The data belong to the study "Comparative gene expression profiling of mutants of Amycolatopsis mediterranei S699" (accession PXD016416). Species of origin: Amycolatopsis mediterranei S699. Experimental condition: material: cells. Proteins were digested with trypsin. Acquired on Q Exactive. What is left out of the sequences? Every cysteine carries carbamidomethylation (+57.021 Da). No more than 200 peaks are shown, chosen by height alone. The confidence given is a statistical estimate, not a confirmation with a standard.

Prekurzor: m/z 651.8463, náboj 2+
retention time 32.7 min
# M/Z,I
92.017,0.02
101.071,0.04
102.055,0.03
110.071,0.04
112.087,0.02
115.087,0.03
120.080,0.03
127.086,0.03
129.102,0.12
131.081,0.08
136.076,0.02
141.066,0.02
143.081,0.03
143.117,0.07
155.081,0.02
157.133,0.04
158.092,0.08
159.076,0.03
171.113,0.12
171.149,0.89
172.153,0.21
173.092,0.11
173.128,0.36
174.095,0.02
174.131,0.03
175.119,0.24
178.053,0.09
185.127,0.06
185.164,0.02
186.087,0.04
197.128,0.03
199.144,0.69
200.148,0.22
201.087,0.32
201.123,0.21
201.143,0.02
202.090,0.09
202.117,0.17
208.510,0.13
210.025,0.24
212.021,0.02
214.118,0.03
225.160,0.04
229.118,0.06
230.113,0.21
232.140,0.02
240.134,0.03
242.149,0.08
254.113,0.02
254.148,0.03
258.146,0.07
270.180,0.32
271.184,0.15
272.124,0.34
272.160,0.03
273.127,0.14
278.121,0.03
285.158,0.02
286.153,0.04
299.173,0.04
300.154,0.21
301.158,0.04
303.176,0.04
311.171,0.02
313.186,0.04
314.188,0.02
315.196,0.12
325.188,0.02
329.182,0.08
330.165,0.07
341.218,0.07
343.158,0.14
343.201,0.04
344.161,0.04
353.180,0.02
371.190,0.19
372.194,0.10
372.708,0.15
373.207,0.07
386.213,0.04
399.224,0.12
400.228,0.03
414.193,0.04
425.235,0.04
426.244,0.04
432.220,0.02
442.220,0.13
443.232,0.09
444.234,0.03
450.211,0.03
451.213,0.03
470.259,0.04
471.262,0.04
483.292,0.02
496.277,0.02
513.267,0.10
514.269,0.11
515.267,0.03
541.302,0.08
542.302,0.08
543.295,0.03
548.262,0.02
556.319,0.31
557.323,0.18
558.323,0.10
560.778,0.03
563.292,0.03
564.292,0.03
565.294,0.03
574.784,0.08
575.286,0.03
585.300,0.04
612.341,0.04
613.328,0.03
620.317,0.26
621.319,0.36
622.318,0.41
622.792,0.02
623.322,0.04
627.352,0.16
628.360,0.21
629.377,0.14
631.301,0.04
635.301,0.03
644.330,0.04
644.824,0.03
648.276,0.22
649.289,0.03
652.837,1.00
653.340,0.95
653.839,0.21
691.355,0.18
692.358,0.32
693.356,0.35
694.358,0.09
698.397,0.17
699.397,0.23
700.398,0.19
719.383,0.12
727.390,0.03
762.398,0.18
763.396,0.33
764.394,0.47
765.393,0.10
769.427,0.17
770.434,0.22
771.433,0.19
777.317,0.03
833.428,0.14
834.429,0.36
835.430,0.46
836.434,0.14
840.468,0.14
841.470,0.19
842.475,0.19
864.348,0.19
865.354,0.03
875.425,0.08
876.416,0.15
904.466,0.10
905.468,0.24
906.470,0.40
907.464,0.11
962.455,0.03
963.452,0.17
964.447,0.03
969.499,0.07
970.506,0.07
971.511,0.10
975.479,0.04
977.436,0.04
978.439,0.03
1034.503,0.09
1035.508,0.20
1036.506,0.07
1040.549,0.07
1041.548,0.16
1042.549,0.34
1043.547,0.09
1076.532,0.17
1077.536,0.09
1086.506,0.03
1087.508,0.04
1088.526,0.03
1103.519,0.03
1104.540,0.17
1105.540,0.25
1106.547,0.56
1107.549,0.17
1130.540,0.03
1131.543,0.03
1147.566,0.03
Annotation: 175.119 y1 +R, 303.176 y2 +Q, 450.211 y3 +M[+15.9949], 563.292 y4 +L, 620.317 y5 +G, 691.355 y6 +A, 762.398 y7 +A, 833.428 y8 +A, 904.466 y9 +A, 1104.540 y11 +AE, 199.144 b2 +VV, 270.180 b3 +A, 399.224 b4 +E, 470.259 b5 +A, 541.302 b6 +A, 612.341 b7 +A, 158.092 y1-NH3, 286.153 y2-NH3, 386.213 y3-CH4SO, 556.319 y5-CH4SO, 627.352 y6-CH4SO, 698.397 y7-CH4SO, 769.427 y8-CH4SO, 840.468 y9-CH4SO, 1040.549 y11-CH4SO, 1087.508 y11-NH3, 171.149 a2, 214.118 internal AAA, 242.149 internal AGL, 254.113 internal AEA-H2O, 272.124 internal AEA, 285.158 internal AAAA, 300.154 internal VAE, 313.186 internal AAGL, 343.158 internal AEAA, 371.190 internal VAEA, 101.071 Q immonium, 102.055 E immonium, 112.087 R-NH3 immonium, 172.153 a2 13C, 200.148 b2 13C, 273.127 internal AEA 13C, 301.158 internal VAE 13C, 344.161 internal AEAA 13C, 372.194 internal VAEA 13C, 400.228 b4 13C, 557.323 y5-CH4SO 13C, 558.323 y5-CH4SO 13C2
Candidate: VVAEAAAAGLM[+15.9949]QR [confident, 99%]
PTMs: oxidation on M11 | Theoretical neutral mass: 1301.6762 Da | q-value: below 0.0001 | From protein: Small ribosomal subunit protein uS2 (rpsB, A0A9R0NTT9) | Species: Amycolatopsis mediterranei | Neutral mass: 1301.678 Da